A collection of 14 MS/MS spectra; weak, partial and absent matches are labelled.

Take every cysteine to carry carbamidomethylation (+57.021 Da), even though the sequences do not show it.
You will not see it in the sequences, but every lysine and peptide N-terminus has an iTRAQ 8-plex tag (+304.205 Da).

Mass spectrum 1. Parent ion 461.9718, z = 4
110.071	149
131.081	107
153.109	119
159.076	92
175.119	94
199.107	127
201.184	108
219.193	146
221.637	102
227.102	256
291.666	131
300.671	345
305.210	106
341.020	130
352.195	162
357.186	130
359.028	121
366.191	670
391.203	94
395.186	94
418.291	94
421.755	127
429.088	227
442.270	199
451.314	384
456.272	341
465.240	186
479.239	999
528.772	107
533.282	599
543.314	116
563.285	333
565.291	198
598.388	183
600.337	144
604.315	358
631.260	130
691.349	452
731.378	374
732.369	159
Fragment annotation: 175.119 [y1+], 631.260 [y5+], 442.270 [b1+], 221.637 [b1++], 600.337 [b3+], 300.671 [b3++], 731.378 [b4+], 366.191 [b4++], 479.239 [b6++], 528.772 [b7++], 391.203 [y3-H3PO4+], 533.282 [y5-H3PO4+], 604.315 [y6-H3PO4+], 691.349 [y7-H3PO4+], 291.666 [b3-H2O++], 357.186 [b4-H2O++], 563.285 [b8-H2O++], 131.081 [int(GT-CO)], 159.076 [int(GT)], 199.107 [int(PE-CO)], 227.102 [int(PE)], 110.071 [imm. H], 305.210 [intact tag]
Proposed sequence: HGTMPEVSAAAS[Phospho]FR
Match confidence: almost certain
Modifications: phosphorylation on S12 | Backbone bonds with an ion: 7 of 13

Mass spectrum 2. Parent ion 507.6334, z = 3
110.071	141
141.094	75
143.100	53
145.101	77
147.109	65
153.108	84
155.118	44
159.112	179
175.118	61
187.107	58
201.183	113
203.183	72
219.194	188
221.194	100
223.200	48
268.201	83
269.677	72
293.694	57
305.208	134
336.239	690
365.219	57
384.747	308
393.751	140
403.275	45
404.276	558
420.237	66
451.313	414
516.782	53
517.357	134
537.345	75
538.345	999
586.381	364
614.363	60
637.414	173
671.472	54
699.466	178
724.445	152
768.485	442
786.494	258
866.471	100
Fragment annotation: 451.313 [y1+], 538.345 [y2+], 269.677 [y2++], 637.414 [y3+], 724.445 [y4+], 404.276 [b1+], 517.357 [b2+], 586.381 [b3-H3PO4+], 699.466 [b4-H3PO4+], 786.494 [b5-H3PO4+], 866.471 [b5-H2O+], 159.112 [int(SV-CO)], 187.107 [int(SV)], 305.208 [intact tag]
Proposed sequence: VLS[Phospho]ISVSK
Match confidence: almost certain
Modifications: phosphorylation on S3 | Backbone bonds with an ion: 6 of 7

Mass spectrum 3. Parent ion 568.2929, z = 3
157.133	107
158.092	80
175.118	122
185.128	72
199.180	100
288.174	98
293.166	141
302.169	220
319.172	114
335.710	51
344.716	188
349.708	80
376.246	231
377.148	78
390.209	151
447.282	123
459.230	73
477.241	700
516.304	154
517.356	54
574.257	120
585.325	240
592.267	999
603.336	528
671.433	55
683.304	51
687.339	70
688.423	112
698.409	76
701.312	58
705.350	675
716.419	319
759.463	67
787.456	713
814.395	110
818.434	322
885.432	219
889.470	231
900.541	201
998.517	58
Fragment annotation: 175.118 [y1+], 319.172 [y3+], 390.209 [y4+], 477.241 [y5+], 592.267 [y6+], 705.350 [y7+], 818.434 [y8+], 889.470 [y9+], 376.246 [b1+], 447.282 [b2+], 701.312 [b4+], 814.395 [b5+], 885.432 [b6+], 998.517 [b7+], 158.092 [y1-NH3+], 459.230 [y5-H2O+], 574.257 [y6-H2O+], 687.339 [y7-H2O+], 516.304 [b3-H3PO4+], 603.336 [b4-H3PO4+], 683.304 [b4-H2O+], 716.419 [b5-H3PO4+], 787.456 [b6-H3PO4+], 900.541 [b7-H3PO4+], 157.133 [int(LA-CO)], 185.128 [int(LA)]
Proposed sequence: AAS[Phospho]SLALLDSASGR
Match confidence: highly likely
Close rivals: AASS[Phospho]LALLDSASGR - less likely
The doubt is over which residue is modified.
Modifications: phosphorylation on S3 | Backbone bonds with an ion: 11 of 13

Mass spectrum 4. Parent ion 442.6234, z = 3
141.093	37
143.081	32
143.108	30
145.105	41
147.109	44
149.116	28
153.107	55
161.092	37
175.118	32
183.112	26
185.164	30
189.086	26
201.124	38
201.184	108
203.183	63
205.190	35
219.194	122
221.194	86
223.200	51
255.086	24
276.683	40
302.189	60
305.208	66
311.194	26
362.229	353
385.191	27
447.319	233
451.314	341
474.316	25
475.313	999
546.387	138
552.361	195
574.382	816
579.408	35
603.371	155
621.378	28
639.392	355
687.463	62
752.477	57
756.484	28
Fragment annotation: 451.314 [y1+], 552.361 [y2+], 276.683 [y2++], 639.392 [y3+], 752.477 [y4+], 362.229 [b1+], 475.313 [b2+], 574.382 [b3+], 687.463 [b4+], 621.378 [y3-H2O+], 311.194 [y3-H2O++], 756.484 [b5-H2O+], 447.319 [a2+], 546.387 [a3+], 161.092 [int(ST-CO)], 189.086 [int(ST)], 305.208 [intact tag]
Proposed sequence: GLVISTK
Match confidence: almost certain
Modifications: only the fixed ones | Backbone bonds with an ion: 6 of 6

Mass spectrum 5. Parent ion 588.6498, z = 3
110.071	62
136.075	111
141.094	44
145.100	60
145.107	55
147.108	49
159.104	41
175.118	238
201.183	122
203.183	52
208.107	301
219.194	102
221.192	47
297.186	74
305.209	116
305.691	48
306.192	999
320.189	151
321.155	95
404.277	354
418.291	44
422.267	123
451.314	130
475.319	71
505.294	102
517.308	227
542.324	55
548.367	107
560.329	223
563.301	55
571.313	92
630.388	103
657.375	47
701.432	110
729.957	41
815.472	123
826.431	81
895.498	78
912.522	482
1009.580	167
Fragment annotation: 175.118 [y1+], 517.308 [y4+], 630.388 [y5+], 701.432 [y6+], 815.472 [y7+], 912.522 [y8+], 1009.580 [y9+], 505.294 [y9++], 404.277 [b1+], 895.498 [y8-NH3+], 560.329 [b3-H3PO4+], 657.375 [b4-H3PO4+]
Proposed sequence: VSS[Phospho]PPPNAILTQR
Match confidence: highly likely
Close rivals: VS[Phospho]SPPPNAILTQR - less likely
The doubt is over which residue is modified.
Modifications: phosphorylation on S3 | Backbone bonds with an ion: 8 of 12

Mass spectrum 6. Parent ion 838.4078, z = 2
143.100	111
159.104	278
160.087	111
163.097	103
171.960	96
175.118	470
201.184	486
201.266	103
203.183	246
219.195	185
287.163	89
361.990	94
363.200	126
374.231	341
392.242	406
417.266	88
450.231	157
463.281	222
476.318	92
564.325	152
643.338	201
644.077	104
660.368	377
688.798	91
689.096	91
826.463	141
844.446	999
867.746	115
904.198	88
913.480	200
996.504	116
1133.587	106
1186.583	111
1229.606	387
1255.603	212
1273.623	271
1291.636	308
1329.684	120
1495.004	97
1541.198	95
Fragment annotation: 175.118 [y1+], 363.200 [y3+], 450.231 [y4+], 660.368 [y6+], 844.446 [y8+], 392.242 [b1+], 463.281 [b2+], 564.325 [b3+], 643.338 [y6-NH3+], 913.480 [y9-H3PO4+], 1186.583 [y12-H3PO4+]
Proposed sequence: SATTS[Phospho]PSPISSTR
Match confidence: highly likely
Modifications: phosphorylation on S5 | Backbone bonds with an ion: 8 of 12

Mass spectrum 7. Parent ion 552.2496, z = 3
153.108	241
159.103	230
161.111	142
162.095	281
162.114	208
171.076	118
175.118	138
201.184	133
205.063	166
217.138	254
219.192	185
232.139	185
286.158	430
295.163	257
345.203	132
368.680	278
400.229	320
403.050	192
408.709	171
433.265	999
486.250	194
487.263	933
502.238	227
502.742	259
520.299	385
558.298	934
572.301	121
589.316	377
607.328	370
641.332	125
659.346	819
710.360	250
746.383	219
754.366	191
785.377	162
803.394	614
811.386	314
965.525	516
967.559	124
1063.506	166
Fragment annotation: 175.118 [y1+], 232.139 [y2+], 433.265 [b1+], 520.299 [b2+], 607.328 [b3+], 754.366 [b4+], 811.386 [b5+], 400.229 [y4-H3PO4+], 487.263 [y5-H3PO4+], 558.298 [y6-H3PO4+], 659.346 [y7-H3PO4+], 803.394 [y9-H3PO4+], 589.316 [b3-H2O+], 205.063 [int(M[Oxidation]G)]
Proposed sequence: QSSM[Oxidation]GSTASVS[Phospho]GR
Match confidence: highly likely
Close rivals: QSSM[Oxidation]GSTAS[Phospho]VSGR - less likely
The doubt is over which residue is modified.
Modifications: oxidation on M4 and phosphorylation on S11 | Backbone bonds with an ion: 7 of 12

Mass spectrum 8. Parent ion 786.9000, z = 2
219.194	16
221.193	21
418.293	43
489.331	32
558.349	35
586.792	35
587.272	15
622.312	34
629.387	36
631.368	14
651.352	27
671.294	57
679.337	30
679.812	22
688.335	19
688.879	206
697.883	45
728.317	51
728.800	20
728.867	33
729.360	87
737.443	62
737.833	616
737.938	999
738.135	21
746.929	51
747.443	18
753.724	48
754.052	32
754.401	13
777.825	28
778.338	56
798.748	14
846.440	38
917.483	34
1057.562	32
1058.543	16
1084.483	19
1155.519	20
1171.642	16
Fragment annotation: 846.440 [y7+], 917.483 [y8+], 1084.483 [y9+], 1155.519 [y10+], 418.293 [b1+], 489.331 [b2+], 558.349 [b3-H3PO4+], 629.387 [b4-H3PO4+]
Proposed sequence: LAS[Phospho]APTVCTLR
Match confidence: highly likely
Modifications: phosphorylation on S3 | Backbone bonds with an ion: 4 of 10

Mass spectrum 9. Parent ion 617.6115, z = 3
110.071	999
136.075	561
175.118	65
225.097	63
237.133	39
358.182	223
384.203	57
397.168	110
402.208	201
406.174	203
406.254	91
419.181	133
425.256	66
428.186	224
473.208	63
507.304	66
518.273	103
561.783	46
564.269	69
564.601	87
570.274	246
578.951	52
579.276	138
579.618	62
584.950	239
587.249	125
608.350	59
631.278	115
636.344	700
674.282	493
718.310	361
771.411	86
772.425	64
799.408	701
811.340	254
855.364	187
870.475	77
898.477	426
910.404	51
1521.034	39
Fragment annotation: 175.118 [y1+], 406.254 [b1+], 507.304 [b2+], 636.344 [b3+], 799.408 [b4+], 898.477 [b5+], 518.273 [b6++], 561.783 [b7++], 402.208 [y4-H3PO4+], 631.278 [y6-H3PO4+], 718.310 [y7-H3PO4+], 855.364 [y8-H3PO4+], 428.186 [y8-H3PO4++], 608.350 [a3+], 771.411 [a4+], 870.475 [a5+], 584.950 [p-H3PO4+++], 225.097 [int(HS)], 237.133 [int(VH)], 110.071 [imm. H], 136.075 [imm. Y]
Proposed sequence: TTEYVHSNDGTS[Phospho]R
Match confidence: about even
Close rivals: TTEYVHSNDGT[Phospho]SR - less likely
The doubt is over which residue is modified.

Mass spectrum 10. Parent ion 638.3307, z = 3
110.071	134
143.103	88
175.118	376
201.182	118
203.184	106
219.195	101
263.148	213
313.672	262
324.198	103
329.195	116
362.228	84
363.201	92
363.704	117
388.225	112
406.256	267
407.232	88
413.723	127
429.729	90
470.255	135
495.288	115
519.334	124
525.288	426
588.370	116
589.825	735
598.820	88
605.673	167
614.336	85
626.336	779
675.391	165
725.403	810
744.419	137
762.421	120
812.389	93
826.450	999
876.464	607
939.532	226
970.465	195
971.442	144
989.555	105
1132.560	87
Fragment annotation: 175.118 [y1+], 388.225 [y3+], 525.288 [y4+], 263.148 [y4++], 626.336 [y5+], 313.672 [y5++], 725.403 [y6+], 363.201 [y6++], 826.450 [y7+], 413.723 [y7++], 939.532 [y8+], 406.256 [b1+], 588.370 [b3-H3PO4+], 675.391 [b4-H3PO4+], 762.421 [b5-H3PO4+], 876.464 [b6-H3PO4+], 989.555 [b7-H3PO4+], 605.673 [p-H3PO4+++], 110.071 [imm. H]
Proposed sequence: TIS[Phospho]SSNLTVTHNVR
Match confidence: about even
Close rivals: TISS[Phospho]SNLTVTHNVR - less likely; TISSS[Phospho]NLTVTHNVR - less likely
The doubt is over which residue is modified.

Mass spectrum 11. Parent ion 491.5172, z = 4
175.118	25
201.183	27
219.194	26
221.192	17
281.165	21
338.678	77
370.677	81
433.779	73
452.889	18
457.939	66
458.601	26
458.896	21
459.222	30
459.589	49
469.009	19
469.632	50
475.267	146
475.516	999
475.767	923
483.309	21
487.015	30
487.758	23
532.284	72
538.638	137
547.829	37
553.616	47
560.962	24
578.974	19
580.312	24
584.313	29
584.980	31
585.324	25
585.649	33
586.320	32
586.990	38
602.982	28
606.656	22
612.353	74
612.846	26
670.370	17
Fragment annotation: 175.118 [y1+], 370.677 [y5++], 433.779 [b2++], 483.309 [b3++], 547.829 [b4++], 612.353 [b5++], 338.678 [y5-CH4SO++], 475.516 [p-CH4SO++++], 487.015 [p-H2O++++], 475.767 [p-CH4SO++++ M+1]
Proposed sequence: EKVEEDRFM[Oxidation]R
Match confidence: highly likely
Modifications: oxidation on M9 | Backbone bonds with an ion: 5 of 9

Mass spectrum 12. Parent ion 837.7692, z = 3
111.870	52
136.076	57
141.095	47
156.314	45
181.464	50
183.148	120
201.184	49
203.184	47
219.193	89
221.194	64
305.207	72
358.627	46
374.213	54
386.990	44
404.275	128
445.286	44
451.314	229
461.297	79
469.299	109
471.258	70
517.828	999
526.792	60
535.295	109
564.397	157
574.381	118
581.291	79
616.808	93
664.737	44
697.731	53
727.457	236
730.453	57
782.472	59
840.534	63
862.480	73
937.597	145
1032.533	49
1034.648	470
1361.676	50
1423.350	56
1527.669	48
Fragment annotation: 451.314 [y1+], 564.397 [y2+], 727.457 [y3+], 840.534 [y4+], 937.597 [y5+], 469.299 [y5++], 1034.648 [y6+], 517.828 [y6++], 404.275 [b1+], 461.297 [b2+], 574.381 [b3+], 862.480 [b6+], 471.258 [int(PPIY)], 136.076 [imm. Y], 305.207 [intact tag]
Proposed sequence: VGLSSNTS[Phospho]M[Oxidation]AEPPIYLK
Match confidence: about even
Close rivals: VGLSSNT[Phospho]SM[Oxidation]AEPPIYLK - less likely; VGLS[Phospho]SNTSM[Oxidation]AEPPIYLK - less likely; VGLSS[Phospho]NTSM[Oxidation]AEPPIYLK - less likely
The doubt is over which residue is modified.

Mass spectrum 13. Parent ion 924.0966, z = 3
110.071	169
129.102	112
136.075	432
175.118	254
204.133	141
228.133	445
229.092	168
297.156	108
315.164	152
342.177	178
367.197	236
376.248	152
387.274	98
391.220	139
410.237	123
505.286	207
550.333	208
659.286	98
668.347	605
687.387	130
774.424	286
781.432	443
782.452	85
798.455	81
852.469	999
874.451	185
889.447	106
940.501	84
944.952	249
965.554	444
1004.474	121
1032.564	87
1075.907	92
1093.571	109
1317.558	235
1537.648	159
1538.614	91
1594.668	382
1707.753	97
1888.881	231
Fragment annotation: 175.118 [y1+], 387.274 [y3+], 550.333 [y4+], 687.387 [y5+], 774.424 [y6+], 889.447 [y7+], 1004.474 [y8+], 376.248 [b1+], 505.286 [b2+], 668.347 [b3+], 781.432 [b4+], 852.469 [b5+], 965.554 [b6+], 1317.558 [y11-H3PO4+], 659.286 [y11-H3PO4++], 1537.648 [y13-H3PO4+], 1594.668 [y14-H3PO4+], 1707.753 [y15-H3PO4+], 228.133 [int(LGG)], 110.071 [imm. H], 136.075 [imm. Y]
Proposed sequence: AEYIALLGGYDS[Phospho]EDDSHYVIR
Match confidence: almost certain
Modifications: phosphorylation on S12 | Backbone bonds with an ion: 13 of 20

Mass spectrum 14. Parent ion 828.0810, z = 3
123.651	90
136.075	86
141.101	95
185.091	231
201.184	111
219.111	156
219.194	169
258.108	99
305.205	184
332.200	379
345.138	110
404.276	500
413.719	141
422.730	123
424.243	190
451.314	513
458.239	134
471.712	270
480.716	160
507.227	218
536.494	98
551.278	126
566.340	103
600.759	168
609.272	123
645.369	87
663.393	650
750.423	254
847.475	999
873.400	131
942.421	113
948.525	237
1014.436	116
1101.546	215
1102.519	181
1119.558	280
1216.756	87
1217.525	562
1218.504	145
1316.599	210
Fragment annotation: 451.314 [y1+], 566.340 [y2+], 663.393 [y3+], 332.200 [y3++], 750.423 [y4+], 847.475 [y5+], 424.243 [y5++], 948.525 [y6+], 404.276 [b1+], 873.400 [b5+], 1217.525 [b9+], 1316.599 [b10+], 942.421 [b6-H2O+], 1014.436 [b7-NH3+], 1119.558 [b9-H3PO4+], 185.091 [int(PS)], 219.111 [int(FA)], 258.108 [int(AAD)], 345.138 [int(SAAD)]
Proposed sequence: VSS[Phospho]TNSAADVFATPSPDK
Match confidence: about even
Close rivals: VS[Phospho]STNSAADVFATPSPDK - less likely; VSST[Phospho]NSAADVFATPSPDK - less likely
The doubt is over which residue is modified.

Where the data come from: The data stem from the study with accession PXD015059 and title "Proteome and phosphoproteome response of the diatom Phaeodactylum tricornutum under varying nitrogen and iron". The sample was sourced from Phaeodactylum tricornutum. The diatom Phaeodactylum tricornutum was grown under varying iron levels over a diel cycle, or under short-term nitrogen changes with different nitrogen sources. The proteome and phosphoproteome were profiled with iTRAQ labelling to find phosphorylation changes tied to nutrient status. The protease here was trypsin. Mass spectrometer: LTQ Orbitrap Velos.